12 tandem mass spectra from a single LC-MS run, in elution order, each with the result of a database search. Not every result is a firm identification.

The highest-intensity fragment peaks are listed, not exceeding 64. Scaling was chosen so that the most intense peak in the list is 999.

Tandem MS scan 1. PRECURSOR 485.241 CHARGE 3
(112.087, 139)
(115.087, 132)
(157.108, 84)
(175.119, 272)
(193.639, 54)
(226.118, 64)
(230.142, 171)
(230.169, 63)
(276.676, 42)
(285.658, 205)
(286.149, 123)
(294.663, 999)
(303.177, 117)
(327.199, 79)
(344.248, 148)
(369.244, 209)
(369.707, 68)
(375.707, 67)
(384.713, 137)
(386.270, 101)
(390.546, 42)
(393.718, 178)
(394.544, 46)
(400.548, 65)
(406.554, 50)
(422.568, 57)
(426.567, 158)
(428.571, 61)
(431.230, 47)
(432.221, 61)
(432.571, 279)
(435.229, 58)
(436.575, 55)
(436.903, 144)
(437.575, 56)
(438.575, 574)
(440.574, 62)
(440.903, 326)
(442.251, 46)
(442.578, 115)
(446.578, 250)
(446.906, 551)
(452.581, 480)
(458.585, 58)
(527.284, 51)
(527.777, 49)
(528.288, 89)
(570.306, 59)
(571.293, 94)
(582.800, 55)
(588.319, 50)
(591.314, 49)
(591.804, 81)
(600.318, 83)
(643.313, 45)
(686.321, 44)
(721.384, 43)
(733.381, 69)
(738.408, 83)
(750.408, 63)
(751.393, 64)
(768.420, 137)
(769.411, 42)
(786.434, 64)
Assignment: [TMT6plex]-RPS[Phospho]TDERQR
Match confidence: 0.85
Lower-ranked matches: [TMT6plex]-RPST[Phospho]DERQR 0.10
Positional isomers that this scan does not fully resolve.
Matched intensity: 43%
Source protein: Uncharacterized protein (CHLRE_13g562250v5, A0A2K3CZ11)
Position in protein: 754-762
Taxon: Chlamydomonas reinhardtii
Precursor neutral mass: 1452.701 Da
Residues whose order the peaks leave open: P2-D5
Interpreted peaks for the leading candidate: y1 175.119 | y2 303.177 | y3²⁺ 230.142 | y4 588.319 | y4²⁺ 294.663 | b1 386.270 | b1²⁺ 193.639 | y1-H2O 157.108 | y2-NH3 286.149 | y3-NH3 442.251 | y4-H2O 570.306 | y4-NH3 571.293 | y4-H2O²⁺ 285.658 | y5-NH3 686.321 | b3-H3PO4²⁺ 276.676 | b4-H3PO4²⁺ 327.199 | b5-H3PO4 768.420 | b5-H3PO4²⁺ 384.713 | b7-H3PO4²⁺ 527.284 | b8-H3PO4²⁺ 591.314 | precursor-H3PO4³⁺ 452.581 | immonium R-NH3 112.087 | intact tag 230.169

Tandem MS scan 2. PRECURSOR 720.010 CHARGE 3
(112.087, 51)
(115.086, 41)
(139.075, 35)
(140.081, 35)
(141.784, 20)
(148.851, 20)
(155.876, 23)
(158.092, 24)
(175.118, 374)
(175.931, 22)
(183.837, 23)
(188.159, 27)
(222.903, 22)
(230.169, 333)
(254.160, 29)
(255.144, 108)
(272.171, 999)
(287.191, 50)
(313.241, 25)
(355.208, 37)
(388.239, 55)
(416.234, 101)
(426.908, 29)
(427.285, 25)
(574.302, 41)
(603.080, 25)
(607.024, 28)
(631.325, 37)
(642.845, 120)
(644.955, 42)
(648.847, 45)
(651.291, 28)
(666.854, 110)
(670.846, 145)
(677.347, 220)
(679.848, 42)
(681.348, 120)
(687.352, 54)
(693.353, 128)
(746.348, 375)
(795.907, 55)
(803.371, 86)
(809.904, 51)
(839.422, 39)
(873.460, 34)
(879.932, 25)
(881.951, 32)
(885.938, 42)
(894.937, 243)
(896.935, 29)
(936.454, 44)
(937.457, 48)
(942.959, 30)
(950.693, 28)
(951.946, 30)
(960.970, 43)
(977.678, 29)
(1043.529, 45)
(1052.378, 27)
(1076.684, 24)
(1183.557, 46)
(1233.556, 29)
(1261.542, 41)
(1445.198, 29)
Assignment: [TMT6plex]-GEGTGDGSGQGEK[TMT6plex]ST[Phospho]PR
Match confidence: 0.98
Matched intensity: 60%
Source protein: Uncharacterized protein (CHLRE_01g049300v5, A0A2K3E7X6)
Position in protein: 797-813
Taxon: Chlamydomonas reinhardtii
Precursor neutral mass: 2157.008 Da
Residues whose order the peaks leave open: G3-T4, S8-E12, S14-T15
Interpreted peaks: y1 175.118 | y2 272.171 | b1 287.191 | b2 416.234 | b4 574.302 | b5 631.325 | b6 746.348 | b7 803.371 | b12 1261.542 | b13²⁺ 809.904 | y1-NH3 158.092 | y2-H2O 254.160 | y2-NH3 255.144 | y3-H3PO4 355.208 | b15-H3PO4²⁺ 894.937 | a2 388.239 | a12 1233.556 | precursor-H3PO4³⁺ 687.352 | immonium R-NH3 112.087 | intact tag 230.169

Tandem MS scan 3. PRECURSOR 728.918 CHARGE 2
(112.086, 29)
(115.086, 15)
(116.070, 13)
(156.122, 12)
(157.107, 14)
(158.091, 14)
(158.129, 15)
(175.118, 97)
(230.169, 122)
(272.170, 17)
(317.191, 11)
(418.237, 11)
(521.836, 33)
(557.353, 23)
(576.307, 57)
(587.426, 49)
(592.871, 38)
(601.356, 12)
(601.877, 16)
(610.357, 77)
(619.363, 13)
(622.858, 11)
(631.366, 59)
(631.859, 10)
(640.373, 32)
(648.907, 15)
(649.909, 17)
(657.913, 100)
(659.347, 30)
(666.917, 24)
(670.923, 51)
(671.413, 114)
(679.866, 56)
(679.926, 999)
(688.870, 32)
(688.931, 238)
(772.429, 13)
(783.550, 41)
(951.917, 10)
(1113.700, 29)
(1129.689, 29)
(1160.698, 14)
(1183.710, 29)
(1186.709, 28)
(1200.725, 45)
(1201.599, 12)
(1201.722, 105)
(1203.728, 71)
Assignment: [TMT6plex]-K[TMT6plex]LT[Phospho]GTTAAR
Match confidence: 0.98
Matched intensity: 55%
Source protein: Uncharacterized protein (CHLRE_16g650450v5, A0A2K3CSS5)
Position in protein: 67-75
Taxon: Chlamydomonas reinhardtii
Precursor neutral mass: 1455.821 Da
Residues whose order the peaks leave open: L2-T3, G4-T5
Interpreted peaks: y1 175.118 | y3 317.191 | y4 418.237 | y6 576.307 | b1 587.426 | y1-H2O 157.107 | y1-NH3 158.091 | y7-H3PO4 659.347 | y8-H3PO4 772.429 | b3-H3PO4 783.550 | b6-H3PO4²⁺ 521.836 | b7-H3PO4 1113.700 | b7-H3PO4²⁺ 557.353 | b8-H3PO4²⁺ 592.871 | precursor-H3PO4²⁺ 679.926 | immonium R-NH3 112.086 | intact tag 230.169

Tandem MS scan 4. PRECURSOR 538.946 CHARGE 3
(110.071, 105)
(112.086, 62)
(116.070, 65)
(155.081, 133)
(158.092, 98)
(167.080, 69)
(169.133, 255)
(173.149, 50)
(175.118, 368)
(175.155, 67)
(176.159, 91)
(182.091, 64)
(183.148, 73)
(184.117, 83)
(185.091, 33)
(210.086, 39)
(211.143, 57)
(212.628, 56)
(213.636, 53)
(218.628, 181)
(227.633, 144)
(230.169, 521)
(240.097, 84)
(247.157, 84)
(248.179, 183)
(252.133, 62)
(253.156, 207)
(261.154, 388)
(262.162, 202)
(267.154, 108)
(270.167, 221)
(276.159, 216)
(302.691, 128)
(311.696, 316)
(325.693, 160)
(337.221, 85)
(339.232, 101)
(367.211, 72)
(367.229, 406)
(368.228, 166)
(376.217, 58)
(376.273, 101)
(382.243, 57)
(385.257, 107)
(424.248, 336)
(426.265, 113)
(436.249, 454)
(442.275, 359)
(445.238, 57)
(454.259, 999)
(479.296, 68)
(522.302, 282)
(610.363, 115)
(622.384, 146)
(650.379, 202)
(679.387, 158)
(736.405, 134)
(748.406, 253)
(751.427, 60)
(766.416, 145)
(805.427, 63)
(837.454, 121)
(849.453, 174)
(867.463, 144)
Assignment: [TMT6plex]-HSPVTSS[Phospho]APGPLR
Match confidence: 0.90
Lower-ranked matches: [TMT6plex]-HSPVTS[Phospho]SAPGPLR 0.10
Positional isomers that this scan does not fully resolve.
Matched intensity: 64%
Source protein: Uncharacterized protein (CHLRE_12g484900v5, A0A2K3D1R4)
Position in protein: 235-247
Taxon: Chlamydomonas reinhardtii
Precursor neutral mass: 1613.816 Da
Residues whose order the peaks leave open: S6-S7, P11-L12
Interpreted peaks for the leading candidate: y1 175.118 | y3 385.257 | y4 442.275 | y5²⁺ 270.167 | y6 610.363 | b1 367.229 | b1²⁺ 184.117 | b2 454.259 | b2²⁺ 227.633 | b3²⁺ 276.159 | b4 650.379 | b4²⁺ 325.693 | b5 751.427 | b5²⁺ 376.217 | y1-NH3 158.092 | y3-NH3 368.228 | y5-NH3 522.302 | y7-H3PO4 679.387 | y8-H3PO4 766.416 | y9-H3PO4 867.463 | b2-H2O 436.249 | b2-H2O²⁺ 218.628 | b3-H2O²⁺ 267.154 | b5-H2O²⁺ 367.211 | a1 339.232 | a2 426.265 | a4 622.384 | internal PG 155.081 | internal SP-H2O 167.080 | internal PL-CO 183.148 | internal SP 185.091 | internal PL 211.143 | internal PGP 252.133 | immonium H 110.071 | immonium R-NH3 112.086 | intact tag 230.169

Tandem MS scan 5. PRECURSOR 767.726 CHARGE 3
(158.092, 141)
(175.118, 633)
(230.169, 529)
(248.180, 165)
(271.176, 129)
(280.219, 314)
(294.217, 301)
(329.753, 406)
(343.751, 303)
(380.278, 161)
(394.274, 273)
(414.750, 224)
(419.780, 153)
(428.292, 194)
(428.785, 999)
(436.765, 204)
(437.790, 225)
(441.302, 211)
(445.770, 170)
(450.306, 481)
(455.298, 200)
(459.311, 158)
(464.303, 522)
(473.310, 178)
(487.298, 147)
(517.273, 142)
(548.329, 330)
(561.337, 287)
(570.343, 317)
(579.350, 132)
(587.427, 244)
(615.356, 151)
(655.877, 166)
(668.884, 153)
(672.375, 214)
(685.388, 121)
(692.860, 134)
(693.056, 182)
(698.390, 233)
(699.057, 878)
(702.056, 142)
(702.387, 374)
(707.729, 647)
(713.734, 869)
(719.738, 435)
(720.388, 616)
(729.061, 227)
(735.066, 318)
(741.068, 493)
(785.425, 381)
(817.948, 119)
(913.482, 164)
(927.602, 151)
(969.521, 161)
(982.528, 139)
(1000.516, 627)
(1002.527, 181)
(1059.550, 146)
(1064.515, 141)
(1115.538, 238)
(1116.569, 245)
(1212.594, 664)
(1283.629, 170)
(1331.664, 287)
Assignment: [TMT6plex]-K[TMT6plex]TS[Phospho]DSQGGGGSVGAAGASLR
Match confidence: 0.65
Lower-ranked matches: [TMT6plex]-K[TMT6plex]T[Phospho]SDSQGGGGSVGAAGASLR 0.15; [TMT6plex]-K[TMT6plex]TSDS[Phospho]QGGGGSVGAAGASLR 0.10
Positional isomers that this scan does not fully resolve.
Source protein: EF-hand domain-containing protein (CHLRE_16g652400v5, A0A2K3CSY2)
Position in protein: 1357-1376
Taxon: Chlamydomonas reinhardtii
Precursor neutral mass: 2300.156 Da
Interpreted peaks for the leading candidate: y1 175.118 | y8 702.387 | y12 1002.527 | y13 1059.550 | y14 1116.569 | y16 1331.664 | b1 587.427 | b1²⁺ 294.217 | y1-NH3 158.092 | y2-NH3 271.176 | b4-H3PO4²⁺ 436.765 | precursor-H3PO4³⁺ 735.066 | intact tag 230.169

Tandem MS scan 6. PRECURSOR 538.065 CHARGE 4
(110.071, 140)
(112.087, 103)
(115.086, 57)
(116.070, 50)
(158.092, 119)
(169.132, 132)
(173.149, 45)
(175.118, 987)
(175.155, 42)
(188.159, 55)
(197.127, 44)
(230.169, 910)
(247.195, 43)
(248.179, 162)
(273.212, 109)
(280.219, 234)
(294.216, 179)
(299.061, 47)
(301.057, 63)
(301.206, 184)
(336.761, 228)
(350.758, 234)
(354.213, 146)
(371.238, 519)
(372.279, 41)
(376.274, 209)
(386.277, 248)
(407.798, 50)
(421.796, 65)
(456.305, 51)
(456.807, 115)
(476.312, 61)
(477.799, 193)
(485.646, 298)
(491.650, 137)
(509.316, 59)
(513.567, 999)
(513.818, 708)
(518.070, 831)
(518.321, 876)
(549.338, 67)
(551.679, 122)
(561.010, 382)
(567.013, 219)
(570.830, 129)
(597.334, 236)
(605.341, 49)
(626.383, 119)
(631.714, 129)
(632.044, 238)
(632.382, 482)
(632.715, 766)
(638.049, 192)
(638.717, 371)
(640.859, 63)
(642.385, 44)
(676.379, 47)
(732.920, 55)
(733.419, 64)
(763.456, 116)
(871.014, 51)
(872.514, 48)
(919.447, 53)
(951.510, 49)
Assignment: [TMT6plex]-K[TMT6plex]LAAS[Phospho]GEK[TMT6plex]PEPVR
Match confidence: 0.99
Matched intensity: 45%
Source protein: Uncharacterized protein (CHLRE_08g360900v5, A8J493)
Position in protein: 65-77
Taxon: Chlamydomonas reinhardtii
Precursor neutral mass: 2148.231 Da
Residues whose order the peaks leave open: G6-E7, P9-E10, P11-V12
Interpreted peaks: y1 175.118 | y3 371.238 | y5 597.334 | y6²⁺ 477.799 | y8²⁺ 570.830 | b1²⁺ 294.216 | b2²⁺ 350.758 | b3²⁺ 386.277 | b4²⁺ 421.796 | y1-NH3 158.092 | y3-NH3 354.213 | y9-H3PO4²⁺ 605.341 | y10-H3PO4²⁺ 640.859 | y11-H3PO4²⁺ 676.379 | y12-H3PO4²⁺ 732.920 | b5-H3PO4²⁺ 456.305 | b7-H3PO4²⁺ 549.338 | precursor-H3PO4⁴⁺ 513.567 | immonium R-NH3 112.087 | intact tag 230.169 | precursor-H3PO4⁴⁺ iso1 513.818 | y12-H3PO4²⁺ iso1 733.419

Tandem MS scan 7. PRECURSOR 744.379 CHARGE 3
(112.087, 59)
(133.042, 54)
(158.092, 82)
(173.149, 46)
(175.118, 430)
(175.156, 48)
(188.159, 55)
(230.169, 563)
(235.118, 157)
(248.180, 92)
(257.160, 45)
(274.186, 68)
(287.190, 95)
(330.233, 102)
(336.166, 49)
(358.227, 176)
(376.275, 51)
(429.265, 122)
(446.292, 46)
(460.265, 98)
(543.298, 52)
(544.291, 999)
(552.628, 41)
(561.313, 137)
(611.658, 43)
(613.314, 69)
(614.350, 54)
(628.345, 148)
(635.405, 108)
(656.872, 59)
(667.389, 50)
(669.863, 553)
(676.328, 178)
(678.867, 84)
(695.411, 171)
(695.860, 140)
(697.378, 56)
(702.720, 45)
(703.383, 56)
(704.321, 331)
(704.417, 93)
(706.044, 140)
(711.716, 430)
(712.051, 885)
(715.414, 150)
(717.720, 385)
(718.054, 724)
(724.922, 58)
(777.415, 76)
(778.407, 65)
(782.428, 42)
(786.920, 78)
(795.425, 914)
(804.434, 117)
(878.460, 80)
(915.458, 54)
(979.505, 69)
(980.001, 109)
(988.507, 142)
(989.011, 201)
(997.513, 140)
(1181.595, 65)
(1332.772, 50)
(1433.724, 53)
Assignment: [TMT6plex]-GAADC[Carbamidomethyl]PPK[TMT6plex]T[Phospho]PHTWVR
Match confidence: 0.99
Matched intensity: 66%
Source protein: Tektin (CHLREDRAFT_24358, A8J8F6)
Position in protein: 228-242
Taxon: Chlamydomonas reinhardtii
Precursor neutral mass: 2230.115 Da
Residues whose order the peaks leave open: P6-K8, P10-H11
Interpreted peaks: y1 175.118 | y2 274.186 | y3 460.265 | y4 561.313 | y6 795.425 | b1 287.190 | b2 358.227 | b3 429.265 | b4 544.291 | b5 704.321 | b8²⁺ 628.345 | y1-NH3 158.092 | y2-NH3 257.160 | y4-H2O 543.298 | y6-H2O 777.415 | y7-H3PO4 878.460 | y9-H3PO4 1332.772 | y10-H3PO4²⁺ 715.414 | b9-H3PO4²⁺ 669.863 | b11-H3PO4²⁺ 786.920 | a2 330.233 | a5 676.328 | precursor-H3PO4³⁺ 711.716 | internal PH 235.118 | internal PHT 336.166 | immonium R-NH3 112.087 | immonium C(cam) 133.042 | intact tag 230.169 | precursor-H3PO4³⁺ iso1 712.051

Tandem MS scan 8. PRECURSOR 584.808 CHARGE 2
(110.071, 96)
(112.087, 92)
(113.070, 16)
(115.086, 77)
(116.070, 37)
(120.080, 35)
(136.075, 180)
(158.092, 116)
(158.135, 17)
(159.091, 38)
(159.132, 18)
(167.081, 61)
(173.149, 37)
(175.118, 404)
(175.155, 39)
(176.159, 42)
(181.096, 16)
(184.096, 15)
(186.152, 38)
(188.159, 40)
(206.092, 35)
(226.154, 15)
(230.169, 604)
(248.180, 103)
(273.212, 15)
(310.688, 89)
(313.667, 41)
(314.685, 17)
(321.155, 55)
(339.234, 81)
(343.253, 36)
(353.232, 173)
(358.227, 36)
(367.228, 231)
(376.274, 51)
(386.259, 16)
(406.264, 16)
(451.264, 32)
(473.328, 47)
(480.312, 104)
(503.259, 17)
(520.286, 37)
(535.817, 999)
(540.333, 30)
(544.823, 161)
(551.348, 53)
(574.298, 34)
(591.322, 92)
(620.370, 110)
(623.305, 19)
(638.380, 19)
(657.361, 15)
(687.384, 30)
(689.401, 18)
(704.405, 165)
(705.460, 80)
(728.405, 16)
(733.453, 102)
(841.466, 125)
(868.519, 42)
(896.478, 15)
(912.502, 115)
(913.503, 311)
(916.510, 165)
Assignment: [TMT6plex]-HLAS[Phospho]LYR
Match confidence: 0.98
Matched intensity: 61%
Source protein: Flagellar protofilament ribbon protein (RIB43a, Q9M6B0)
Position in protein: 345-351
Taxon: Chlamydomonas reinhardtii
Precursor neutral mass: 1167.601 Da
Residues whose order the peaks leave open: L5-Y6
Interpreted peaks: y1 175.118 | y3 451.264 | b1 367.228 | b2 480.312 | b3 551.348 | y1-NH3 158.092 | y2-NH3 321.155 | y4-H3PO4 520.286 | y5-H3PO4 591.322 | y6-H3PO4 704.405 | b4-H3PO4 620.370 | b4-H3PO4²⁺ 310.688 | b5-H3PO4 733.453 | a1 339.234 | precursor-H3PO4²⁺ 535.817 | immonium H 110.071 | immonium R-NH3 112.087 | immonium Y 136.075 | intact tag 230.169

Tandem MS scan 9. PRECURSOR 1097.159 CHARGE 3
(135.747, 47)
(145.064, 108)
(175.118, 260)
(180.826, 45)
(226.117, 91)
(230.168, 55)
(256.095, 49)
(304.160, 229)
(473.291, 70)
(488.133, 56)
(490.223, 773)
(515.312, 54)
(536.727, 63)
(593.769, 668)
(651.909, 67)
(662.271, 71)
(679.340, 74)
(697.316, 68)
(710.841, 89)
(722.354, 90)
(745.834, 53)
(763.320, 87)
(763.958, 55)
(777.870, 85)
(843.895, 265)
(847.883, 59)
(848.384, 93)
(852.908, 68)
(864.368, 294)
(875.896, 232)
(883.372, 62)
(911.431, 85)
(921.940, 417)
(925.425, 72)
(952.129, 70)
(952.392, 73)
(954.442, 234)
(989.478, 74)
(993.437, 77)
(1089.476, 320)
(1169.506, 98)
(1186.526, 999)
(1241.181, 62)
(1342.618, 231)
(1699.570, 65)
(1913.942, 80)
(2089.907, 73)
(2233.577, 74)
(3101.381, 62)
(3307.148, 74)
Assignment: [TMT6plex]-ERPM[Oxidation]S[Phospho]VGSGYESEGGVGVPPQTTGDGEER
Match confidence: 0.50
Lower-ranked matches: [TMT6plex]-ERPM[Oxidation]SVGS[Phospho]GYESEGGVGVPPQTTGDGEER 0.30; [TMT6plex]-ERPM[Oxidation]SVGSGYES[Phospho]EGGVGVPPQTTGDGEER 0.10
Positional isomers that this scan does not fully resolve.
Source protein: Uncharacterized protein (CHLRE_02g097227v5, A0A2K3E239)
Position in protein: 192-220
Taxon: Chlamydomonas reinhardtii
Precursor neutral mass: 3288.455 Da
Interpreted peaks for the leading candidate: y1 175.118 | y2 304.160 | y4 490.223 | y6 662.271 | y7 763.320 | y8 864.368 | y10 1089.476 | y11 1186.526 | y11²⁺ 593.769 | y13 1342.618 | b2 515.312 | y10-NH3²⁺ 536.727 | b11-H3PO4²⁺ 710.841 | b15-H3PO4²⁺ 875.896 | b16-H3PO4²⁺ 925.425 | internal PQ 226.117 | intact tag 230.168

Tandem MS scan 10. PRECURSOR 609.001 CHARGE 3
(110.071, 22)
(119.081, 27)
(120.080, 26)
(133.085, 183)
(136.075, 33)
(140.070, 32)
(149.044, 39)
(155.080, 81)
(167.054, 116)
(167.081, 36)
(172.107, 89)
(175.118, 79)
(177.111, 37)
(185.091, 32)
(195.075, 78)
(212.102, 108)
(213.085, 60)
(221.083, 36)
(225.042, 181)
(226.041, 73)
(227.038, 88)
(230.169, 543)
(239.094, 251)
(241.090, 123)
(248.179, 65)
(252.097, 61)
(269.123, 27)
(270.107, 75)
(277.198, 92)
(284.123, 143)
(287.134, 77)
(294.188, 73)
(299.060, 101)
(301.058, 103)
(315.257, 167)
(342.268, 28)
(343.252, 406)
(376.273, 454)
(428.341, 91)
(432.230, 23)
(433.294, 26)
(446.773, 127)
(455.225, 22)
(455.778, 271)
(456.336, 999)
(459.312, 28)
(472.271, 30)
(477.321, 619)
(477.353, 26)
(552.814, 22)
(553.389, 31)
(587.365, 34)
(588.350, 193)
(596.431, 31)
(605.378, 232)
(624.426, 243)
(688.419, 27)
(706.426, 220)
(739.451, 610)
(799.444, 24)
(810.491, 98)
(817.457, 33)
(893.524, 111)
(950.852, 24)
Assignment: [TMT6plex]-ILPADAT[Phospho]QTQTK[TMT6plex]
Match confidence: 0.99
Matched intensity: 64%
Source protein: Flagellar radial spoke protein 3 (RSP3, P12759)
Position in protein: 57-68
Taxon: Chlamydomonas reinhardtii
Precursor neutral mass: 1823.981 Da
Residues whose order the peaks leave open: T7-Q8
Interpreted peaks: y1 376.273 | y2 477.321 | y3 605.378 | y4 706.426 | b1 343.252 | b2 456.336 | b3 553.389 | b4 624.426 | b5 739.451 | b6 810.491 | y2-H2O 459.312 | y3-H2O 587.365 | y3-NH3 588.350 | y3-H2O²⁺ 294.188 | y4-H2O 688.419 | y5-NH3 817.457 | b7-H3PO4 893.524 | a1 315.257 | a2 428.341 | a4 596.431 | internal PAD 284.123 | intact tag 230.169

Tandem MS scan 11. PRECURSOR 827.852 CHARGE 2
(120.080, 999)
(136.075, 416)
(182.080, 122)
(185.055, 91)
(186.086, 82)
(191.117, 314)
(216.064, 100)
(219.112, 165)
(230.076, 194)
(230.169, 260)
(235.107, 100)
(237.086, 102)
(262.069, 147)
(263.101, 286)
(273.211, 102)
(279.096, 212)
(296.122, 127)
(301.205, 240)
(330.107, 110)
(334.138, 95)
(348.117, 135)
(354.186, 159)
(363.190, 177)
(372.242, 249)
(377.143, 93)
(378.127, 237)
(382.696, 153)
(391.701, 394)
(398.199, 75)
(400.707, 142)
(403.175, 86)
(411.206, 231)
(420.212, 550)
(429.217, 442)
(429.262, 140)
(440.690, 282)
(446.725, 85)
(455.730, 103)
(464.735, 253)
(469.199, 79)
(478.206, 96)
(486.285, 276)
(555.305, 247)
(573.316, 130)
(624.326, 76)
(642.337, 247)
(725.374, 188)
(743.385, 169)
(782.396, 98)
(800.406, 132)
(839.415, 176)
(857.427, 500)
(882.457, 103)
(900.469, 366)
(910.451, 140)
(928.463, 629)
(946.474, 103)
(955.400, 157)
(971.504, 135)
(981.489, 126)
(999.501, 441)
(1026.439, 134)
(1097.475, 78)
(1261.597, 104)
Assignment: [TMT6plex]-AAGGSS[Phospho]TGGAAFDNY
Match confidence: 0.70
Lower-ranked matches: [TMT6plex]-AAGGSST[Phospho]GGAAFDNY 0.20
Positional isomers that this scan does not fully resolve.
Source protein: Phototropin (PHOT, Q8LPD9)
Position in protein: 735-749
Taxon: Chlamydomonas reinhardtii
Precursor neutral mass: 1653.689 Da
Interpreted peaks for the leading candidate: y1 182.080 | y2 296.122 | b1 301.205 | b2 372.242 | b3 429.262 | b4 486.285 | b5 573.316 | b9 955.400 | b10 1026.439 | b11 1097.475 | y2-NH3 279.096 | b5-H2O 555.305 | b6-H3PO4 642.337 | b7-H3PO4 743.385 | b8-H3PO4 800.406 | b9-H3PO4 857.427 | b10-H3PO4 928.463 | b11-H3PO4 999.501 | b13-H3PO4 1261.597 | a1 273.211 | internal AGG 186.086 | internal AF-CO 191.117 | internal AF 219.112 | internal DN 230.076 | internal FD-CO 235.107 | internal FD 263.101 | internal AFD 334.138 | internal FDN 377.143 | immonium F 120.080 | immonium Y 136.075 | intact tag 230.169

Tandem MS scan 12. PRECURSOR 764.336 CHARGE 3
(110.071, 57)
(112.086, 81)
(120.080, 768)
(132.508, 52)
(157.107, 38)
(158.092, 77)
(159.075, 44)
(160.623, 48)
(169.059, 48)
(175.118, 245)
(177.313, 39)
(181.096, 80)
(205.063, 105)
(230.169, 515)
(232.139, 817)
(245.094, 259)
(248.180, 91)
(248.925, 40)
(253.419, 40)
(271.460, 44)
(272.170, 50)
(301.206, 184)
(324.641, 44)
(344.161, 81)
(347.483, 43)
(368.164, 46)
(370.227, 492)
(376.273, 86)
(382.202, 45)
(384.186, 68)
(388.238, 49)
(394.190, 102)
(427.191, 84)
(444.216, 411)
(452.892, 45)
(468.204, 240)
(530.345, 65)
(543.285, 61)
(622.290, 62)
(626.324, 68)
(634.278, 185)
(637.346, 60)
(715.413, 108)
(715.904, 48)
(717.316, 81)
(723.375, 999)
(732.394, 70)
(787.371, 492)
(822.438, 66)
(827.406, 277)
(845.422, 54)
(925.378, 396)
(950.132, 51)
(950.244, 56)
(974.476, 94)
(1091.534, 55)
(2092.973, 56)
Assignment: [TMT6plex]-AS[Phospho]PSTGDFM[Oxidation]GEVPM[Oxidation]VPDGR
Match confidence: 0.98
Matched intensity: 80%
Source protein: Flagellar associated protein (CHLRE_02g077600v5, A0A2K3E0D7)
Position in protein: 33-51
Taxon: Chlamydomonas reinhardtii
Precursor neutral mass: 2289.986 Da
Residues whose order the peaks leave open: P3-D7, F8-V12, P13-M14, P16-D17
Interpreted peaks: y1 175.118 | y2 232.139 | y4 444.216 | y5 543.285 | y7 787.371 | y7²⁺ 394.190 | b1 301.206 | b2 468.204 | b7 925.378 | y1-H2O 157.107 | y1-NH3 158.092 | y4-NH3 427.191 | y6-CH4SO 626.324 | y7-CH4SO 723.375 | y8-CH4SO 822.438 | b2-H3PO4 370.227 | b4-H2O 634.278 | b7-H3PO4 827.406 | b8-H3PO4 974.476 | internal TG 159.075 | internal M[Oxidation]G 205.063 | internal PM[Oxidation] 245.094 | internal VPM[Oxidation] 344.161 | immonium R-NH3 112.086 | immonium F 120.080 | intact tag 230.169

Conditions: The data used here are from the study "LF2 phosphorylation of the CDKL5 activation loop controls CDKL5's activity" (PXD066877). The sample analysed here came from Chlamydomonas reinhardtii. The study asks how the kinase CDKL5 (LF5) is activated by LF2 and how its loss changes cilia in Chlamydomonas. Purified flagella from wild type and lf5 mutant cells, along with CDKL5 mutant and rescued strains, were compared by TMT-labelled proteomics and phosphoproteomics. Each run holds a TMT mix of several strains. The digestion used trypsin. These are HCD spectra.